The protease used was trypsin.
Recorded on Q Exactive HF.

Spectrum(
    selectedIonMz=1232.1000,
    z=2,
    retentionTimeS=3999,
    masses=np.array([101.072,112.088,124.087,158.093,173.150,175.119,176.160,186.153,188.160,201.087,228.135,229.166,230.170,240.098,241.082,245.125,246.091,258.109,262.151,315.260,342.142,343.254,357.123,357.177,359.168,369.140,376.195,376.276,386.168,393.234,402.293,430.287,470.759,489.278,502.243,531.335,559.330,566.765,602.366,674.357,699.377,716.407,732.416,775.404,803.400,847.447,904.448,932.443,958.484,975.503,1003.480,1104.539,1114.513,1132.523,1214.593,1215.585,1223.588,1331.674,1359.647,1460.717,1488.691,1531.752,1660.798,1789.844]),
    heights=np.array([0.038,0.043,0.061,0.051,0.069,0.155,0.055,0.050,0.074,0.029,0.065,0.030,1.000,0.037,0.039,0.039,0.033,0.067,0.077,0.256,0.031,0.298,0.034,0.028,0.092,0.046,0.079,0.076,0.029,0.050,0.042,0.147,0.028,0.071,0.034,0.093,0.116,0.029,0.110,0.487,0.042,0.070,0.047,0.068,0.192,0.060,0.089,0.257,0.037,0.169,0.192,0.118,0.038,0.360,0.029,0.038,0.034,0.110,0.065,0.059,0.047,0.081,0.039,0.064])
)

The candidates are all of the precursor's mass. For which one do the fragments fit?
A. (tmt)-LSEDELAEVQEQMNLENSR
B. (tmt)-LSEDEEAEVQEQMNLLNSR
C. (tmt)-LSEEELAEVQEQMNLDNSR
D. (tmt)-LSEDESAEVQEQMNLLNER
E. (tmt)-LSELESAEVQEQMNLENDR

The peptide is (tmt)-LSEDEEAEVQEQMNLLNSR (B).

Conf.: very high, 99%
Annotation:
175.119 y1 +R
262.151 y2 +S
376.195 y3 +N
489.278 y4 +L
602.366 y5 +L
716.407 y6 +N
847.447 y7 +M
975.503 y8 +Q
1104.539 y9 +E
1331.674 y11 +VQ
1460.717 y12 +E
1531.752 y13 +A
1660.798 y14 +E
1789.844 y15 +E
343.254 b1 +(tmt)-L
430.287 b2 +S
559.330 b3 +E
674.357 b4 +D
803.400 b5 +E
932.443 b6 +E
1003.480 b7 +A
1132.523 b8 +E
1359.647 b10 +VQ
1488.691 b11 +E
158.093 y1-NH3
245.125 y2-NH3
359.168 y3-NH3
699.377 y6-NH3
958.484 y8-NH3
1214.593 y10-H2O
1215.585 y10-NH3
1114.513 b8-H2O
315.260 a1
402.293 a2
531.335 a3
775.404 a5
904.448 a6
1223.588 p-NH3++
201.087 int(EA)
228.135 int(VQ)
240.098 int(QE-H2O)
246.091 int(MN)
258.109 int(QE)
357.177 int(EVQ)
386.168 int(QEQ)
101.072 imm Q
112.088 imm R-NH3
230.170 whole tag